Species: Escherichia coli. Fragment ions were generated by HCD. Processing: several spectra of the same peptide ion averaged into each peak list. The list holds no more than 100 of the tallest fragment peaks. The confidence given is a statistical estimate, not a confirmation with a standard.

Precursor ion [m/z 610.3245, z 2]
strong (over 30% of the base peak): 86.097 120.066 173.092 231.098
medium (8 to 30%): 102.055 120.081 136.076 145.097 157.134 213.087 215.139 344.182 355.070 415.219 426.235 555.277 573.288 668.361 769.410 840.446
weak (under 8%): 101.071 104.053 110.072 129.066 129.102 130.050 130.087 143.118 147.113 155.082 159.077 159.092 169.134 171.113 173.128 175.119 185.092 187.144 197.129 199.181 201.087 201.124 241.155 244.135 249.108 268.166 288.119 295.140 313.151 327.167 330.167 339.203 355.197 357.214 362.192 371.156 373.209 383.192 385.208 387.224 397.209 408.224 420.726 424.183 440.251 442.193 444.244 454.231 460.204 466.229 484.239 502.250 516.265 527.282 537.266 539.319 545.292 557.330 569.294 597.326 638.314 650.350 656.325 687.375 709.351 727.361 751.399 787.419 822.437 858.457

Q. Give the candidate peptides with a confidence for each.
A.
#1 TAIESALTALET: 0.99

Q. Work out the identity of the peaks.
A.
- 86.097: imm. L/I
- 102.055: y1-H2O
- 120.066: y1
- 145.097: a2
- 155.082: b2-H2O
- 159.077: SA internal
- 173.092: b2
- 187.144: LT-CO internal
- 197.129: LT-H2O internal
- 215.139: LT internal
- 231.098: y2-H2O
- 249.108: y2
- 268.166: b3-H2O
- 288.119: ESA internal
- 330.167: IES internal
- 344.182: y3-H2O
- 357.214: ALTA internal
- 362.192: y3
- 373.209: SALT internal
- 387.224: a4
- 397.209: b4-H2O
- 415.219: b4
- 484.239: b5-H2O
- 502.250: b5
- 516.265: y5-H2O
- 545.292: a6
- 555.277: b6-H2O
- 573.288: b6
- 668.361: b7-H2O
- 769.410: b8-H2O
- 787.419: b8
- 840.446: b9-H2O
- 858.457: b9

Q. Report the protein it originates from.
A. Chaperone protein DnaK (dnaK, P0A6Y8), residues 563 to 574.

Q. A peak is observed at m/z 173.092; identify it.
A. Ion: b2. m/z: 173.092. Corresponds to the first 2 residues (TA), charge 1+.

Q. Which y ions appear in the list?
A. y1, y2 and y3.

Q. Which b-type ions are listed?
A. b2, b4, b5, b6, b8 and b9.